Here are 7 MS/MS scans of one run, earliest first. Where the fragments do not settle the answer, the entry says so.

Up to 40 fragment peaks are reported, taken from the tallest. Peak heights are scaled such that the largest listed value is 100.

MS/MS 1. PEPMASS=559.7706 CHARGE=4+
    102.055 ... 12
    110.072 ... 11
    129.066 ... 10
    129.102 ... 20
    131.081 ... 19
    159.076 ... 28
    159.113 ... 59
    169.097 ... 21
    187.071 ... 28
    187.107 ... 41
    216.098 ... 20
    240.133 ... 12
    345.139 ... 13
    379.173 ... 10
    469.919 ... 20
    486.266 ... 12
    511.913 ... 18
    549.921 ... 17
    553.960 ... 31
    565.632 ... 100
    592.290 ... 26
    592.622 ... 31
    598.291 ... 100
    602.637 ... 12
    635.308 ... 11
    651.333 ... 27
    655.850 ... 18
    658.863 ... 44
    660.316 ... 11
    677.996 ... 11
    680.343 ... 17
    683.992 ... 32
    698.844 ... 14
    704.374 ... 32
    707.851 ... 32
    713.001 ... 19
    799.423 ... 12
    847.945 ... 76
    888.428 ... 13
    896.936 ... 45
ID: VSAGEPGSHPSPAPRRS(ph)PAGNK [45%]; alternatively VSAGEPGSHPS(ph)PAPRRSPAGNK [40%]
From protein: FERM, ARHGEF and pleckstrin domain-containing protein 1 (FARP1, Q9Y4F1) | Protein positions: 417-438
Ion assignments, assuming the first:
mz,ion
102.06,imm. E
110.07,imm. H
129.07,internal AG
129.10,y1-H2O
131.08,y2^2+
159.08,internal SA
159.11,a2
169.10,b2-H2O
187.07,internal GE
187.11,b2
216.10,internal SAG
240.13,b3-H2O
345.14,internal SAGE
379.17,internal PGSH
486.27,y5
658.86,y13-H3PO4^2+
660.32,y19^3+
683.99,y20^3+
698.84,y13-H2O^2+
707.85,y13^2+
713.00,y21^3+
799.42,y16-H3PO4^2+
847.95,y17-H3PO4^2+
888.43,y17-NH3^2+
896.94,y17^2+

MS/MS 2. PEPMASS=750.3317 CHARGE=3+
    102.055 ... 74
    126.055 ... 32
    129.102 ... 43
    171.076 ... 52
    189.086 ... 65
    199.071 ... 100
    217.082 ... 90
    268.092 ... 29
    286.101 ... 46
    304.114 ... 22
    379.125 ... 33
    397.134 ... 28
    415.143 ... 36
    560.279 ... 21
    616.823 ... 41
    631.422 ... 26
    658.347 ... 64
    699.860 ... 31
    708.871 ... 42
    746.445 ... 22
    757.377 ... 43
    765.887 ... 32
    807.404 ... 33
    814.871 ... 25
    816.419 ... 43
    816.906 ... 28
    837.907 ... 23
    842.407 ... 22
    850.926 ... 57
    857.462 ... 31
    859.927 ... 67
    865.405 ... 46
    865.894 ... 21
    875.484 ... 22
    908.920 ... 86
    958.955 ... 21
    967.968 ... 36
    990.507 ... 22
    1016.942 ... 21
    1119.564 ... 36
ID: ESSESTNTT(ph)IEDEDTKVRK [75%]; alternatively ESSESTNT(ph)TIEDEDTKVRK [25%]
From protein: Calcium/calmodulin-dependent protein kinase type II subunit alpha (CAMK2A, Q9UQM7) | Protein positions: 329-347
Ion assignments, assuming the first:
mz,ion
102.06,a1
129.10,y1-H2O
189.09,a2
199.07,b2-H2O
217.08,b2
286.10,b3-H2O
304.11,b3
415.14,b4-H2O
560.28,y9^2+
616.82,y10^2+
631.42,y5
658.35,y11-H3PO4^2+
708.87,y12-H3PO4^2+
746.45,y6
765.89,y13-H3PO4^2+
814.87,y13^2+
816.42,y14-H3PO4^2+
857.46,y7-H2O
859.93,y15-H3PO4^2+
865.41,y14^2+
875.48,y7
908.92,y15^2+
967.97,y17-H3PO4^2+
990.51,y8
1016.94,y17^2+
1119.56,y9

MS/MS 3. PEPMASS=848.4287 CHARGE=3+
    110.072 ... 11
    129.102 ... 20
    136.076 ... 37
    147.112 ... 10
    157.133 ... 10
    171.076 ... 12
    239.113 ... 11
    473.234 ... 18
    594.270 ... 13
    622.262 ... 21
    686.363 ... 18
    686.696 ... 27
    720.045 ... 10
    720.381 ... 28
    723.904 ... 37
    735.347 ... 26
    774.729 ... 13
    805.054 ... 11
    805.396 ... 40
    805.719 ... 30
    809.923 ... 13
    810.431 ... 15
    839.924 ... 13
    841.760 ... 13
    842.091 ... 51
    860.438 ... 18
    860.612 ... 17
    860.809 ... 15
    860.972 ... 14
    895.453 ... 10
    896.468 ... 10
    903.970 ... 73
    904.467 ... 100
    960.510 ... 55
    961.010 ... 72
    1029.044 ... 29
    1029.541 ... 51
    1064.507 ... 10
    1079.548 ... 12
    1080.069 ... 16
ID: YGYTHLSTGDLLRSEVSSGSARGK isolated at M+2 [90%]
Calculated mass: 2540.2619 Da | Intensity explained: 70% | Bonds covered: 7 of 23 | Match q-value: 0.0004 | From protein: Adenylate kinase isoenzyme 1 (AK1, P00568) | Protein positions: 32-55 | Order taken from the database: Y1-Y3, S7-T8, G9-D10, L11-G23
Ion assignments:
mz,ion
110.07,imm. H
129.10,y1-H2O
136.08,imm. Y
147.11,y1
239.11,internal TH
594.27,a5
622.26,b5
720.05,y21^3+
720.38,y21^3+ isotope
723.90,y14^2+
735.35,b6
809.92,y16^2+
810.43,y16^2+ isotope
841.76,precursor-H2O^3+
842.09,precursor-NH3^3+
895.45,y18-NH3^2+
903.97,y18^2+
904.47,y18^2+ isotope
960.51,y19^2+
961.01,y19^2+ isotope
1029.04,y20^2+
1029.54,y20^2+ isotope

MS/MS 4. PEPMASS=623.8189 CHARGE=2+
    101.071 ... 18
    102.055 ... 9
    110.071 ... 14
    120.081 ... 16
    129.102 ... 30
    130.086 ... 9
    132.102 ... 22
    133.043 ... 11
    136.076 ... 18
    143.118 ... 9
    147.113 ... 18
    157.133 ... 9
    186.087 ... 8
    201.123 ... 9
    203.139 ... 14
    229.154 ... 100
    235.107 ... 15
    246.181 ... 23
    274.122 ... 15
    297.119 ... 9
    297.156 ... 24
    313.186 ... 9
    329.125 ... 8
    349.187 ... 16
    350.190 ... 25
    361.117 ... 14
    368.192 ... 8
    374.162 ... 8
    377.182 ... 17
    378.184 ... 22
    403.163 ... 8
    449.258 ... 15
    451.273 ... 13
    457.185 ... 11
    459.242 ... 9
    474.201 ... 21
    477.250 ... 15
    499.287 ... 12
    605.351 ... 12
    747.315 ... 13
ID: YAVELEGQQPI [50%]
Ion assignments:
mz,ion
101.07,imm. Q
102.06,imm. E
132.10,y1
136.08,imm. Y
229.15,y2
235.11,b2

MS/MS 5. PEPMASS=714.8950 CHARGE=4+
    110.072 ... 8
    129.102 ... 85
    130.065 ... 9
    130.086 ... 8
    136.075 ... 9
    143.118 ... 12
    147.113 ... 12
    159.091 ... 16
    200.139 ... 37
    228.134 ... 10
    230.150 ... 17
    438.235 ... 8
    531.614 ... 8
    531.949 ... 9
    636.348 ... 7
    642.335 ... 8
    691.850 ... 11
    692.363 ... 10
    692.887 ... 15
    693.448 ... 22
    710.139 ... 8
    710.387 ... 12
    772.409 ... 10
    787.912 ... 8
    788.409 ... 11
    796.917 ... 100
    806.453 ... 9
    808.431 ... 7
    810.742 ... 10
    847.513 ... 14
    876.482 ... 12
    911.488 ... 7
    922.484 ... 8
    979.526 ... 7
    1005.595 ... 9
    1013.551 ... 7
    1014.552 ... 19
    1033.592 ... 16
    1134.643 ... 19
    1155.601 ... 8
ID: NIPRLVPGWTKPITIGRHAHGDQYK isolated at M+2 [90%]
Calculated mass: 2853.5514 Da | Intensity explained: 74% | Bonds covered: 8 of 24 | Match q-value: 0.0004 | From protein: Isocitrate dehydrogenase [NADP], mitochondrial (IDH2, P48735) | Protein positions: 156-180 | Order taken from the database: N1-I2, P3-G8, P12-I13, T14-D22, Q23-Y24
Ion assignments:
mz,ion
110.07,imm. H
129.10,y1-H2O
130.09,y1-NH3
136.08,imm. Y
147.11,y1
159.09,imm. W
200.14,a2
228.13,b2
230.15,internal TK
438.24,y3
531.61,y14^3+
531.95,y14^3+ isotope
691.85,y12^2+
710.14,precursor-NH3^4+
710.39,precursor-NH3^4+ isotope
787.91,y14-H2O^2+
788.41,y14-NH3^2+
796.92,y14^2+
806.45,b22^3+
847.51,b8
876.48,y23^3+
911.49,y16^2+
1005.60,a9
1033.59,b9
1134.64,b10

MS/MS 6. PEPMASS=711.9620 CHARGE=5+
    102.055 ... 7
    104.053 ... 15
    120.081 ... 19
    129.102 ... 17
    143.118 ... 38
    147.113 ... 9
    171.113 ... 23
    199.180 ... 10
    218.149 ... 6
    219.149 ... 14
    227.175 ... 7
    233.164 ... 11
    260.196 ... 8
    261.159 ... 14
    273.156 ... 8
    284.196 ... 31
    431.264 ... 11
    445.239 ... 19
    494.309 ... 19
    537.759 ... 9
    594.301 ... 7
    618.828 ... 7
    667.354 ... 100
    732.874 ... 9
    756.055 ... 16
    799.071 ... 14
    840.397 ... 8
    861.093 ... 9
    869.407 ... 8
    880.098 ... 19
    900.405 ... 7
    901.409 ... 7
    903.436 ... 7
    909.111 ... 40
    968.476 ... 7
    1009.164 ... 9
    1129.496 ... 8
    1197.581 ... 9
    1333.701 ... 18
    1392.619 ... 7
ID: GILFVGSGVSGGEEGARYGPSLMPGGNKEAWPHIK isolated at M+1 [90%]
Calculated mass: 3553.7776 Da | Intensity explained: 82% | Bonds covered: 15 of 34 | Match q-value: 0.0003 | From protein: 6-phosphogluconate dehydrogenase, decarboxylating (PGD, P52209) | Protein positions: 120-154 | Order taken from the database: G1-I2, G6-V9, G12-E13, G15-L22, G25-W31, P32-H33
Ion assignments:
mz,ion
102.06,imm. E
104.05,imm. M
120.08,imm. F
129.10,y1-H2O
143.12,a2
147.11,y1
171.11,b2
199.18,internal IL-CO
227.18,internal IL
233.16,internal LF-CO
260.20,y2
261.16,internal LF
284.20,b3
431.26,b4
445.24,y12^3+
494.31,y4
618.83,y11^2+
667.35,y12^2+
732.87,y13^2+
756.06,y21^3+
799.07,y22^3+
861.09,y24^3+
880.10,y25^3+
909.11,y26^3+
1009.16,y30^3+
1333.70,y12

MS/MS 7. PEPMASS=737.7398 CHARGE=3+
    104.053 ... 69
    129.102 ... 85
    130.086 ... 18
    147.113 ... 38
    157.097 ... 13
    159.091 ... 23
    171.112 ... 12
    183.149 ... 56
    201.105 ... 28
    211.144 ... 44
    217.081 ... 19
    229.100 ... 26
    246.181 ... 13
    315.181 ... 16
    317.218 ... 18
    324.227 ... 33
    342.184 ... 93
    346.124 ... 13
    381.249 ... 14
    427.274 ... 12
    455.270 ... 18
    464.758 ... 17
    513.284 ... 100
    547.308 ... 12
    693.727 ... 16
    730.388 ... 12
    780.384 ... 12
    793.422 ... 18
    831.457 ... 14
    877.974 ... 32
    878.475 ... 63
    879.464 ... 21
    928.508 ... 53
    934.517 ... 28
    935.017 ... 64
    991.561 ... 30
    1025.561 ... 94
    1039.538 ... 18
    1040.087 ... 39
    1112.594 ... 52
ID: MPILGLGTWKSPPGQVTEAVK isolated at M+2 [99%]
Calculated mass: 2208.1977 Da | Intensity explained: 84% | Bonds covered: 11 of 20 | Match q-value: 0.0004 | From protein: Aldo-keto reductase family 1 member B1 (AKR1B1, P15121) | Protein positions: 13-33 | Order taken from the database: M1-P2, G5-K10, G14-V16, T17-E18
Ion assignments:
mz,ion
104.05,imm. M
129.10,y1-H2O
130.09,y1-NH3
147.11,y1
159.09,imm. W
171.11,internal LG
183.15,internal PI-CO
201.11,a2
211.14,internal PI
229.10,b2
246.18,y2
315.18,y6-NH3^2+
317.22,y3
324.23,internal PIL
342.18,b3
381.25,internal PILG
427.27,a4
455.27,b4
464.76,y9^2+
513.28,y10^2+
547.31,y5
831.46,y8
877.97,y17^2+
878.48,y17^2+ isotope
928.51,y9
934.52,y18^2+
935.02,y18^2+ isotope
1025.56,y10
1112.59,y11

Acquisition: organism=Homo sapiens. Sample details: material: brain; extract: sarkosyl-insoluble fraction; method: label-free LC-MS/MS, Q Exactive Plus. The peptides come from proteins digested with trypsin. Ion dissociation was performed by HCD.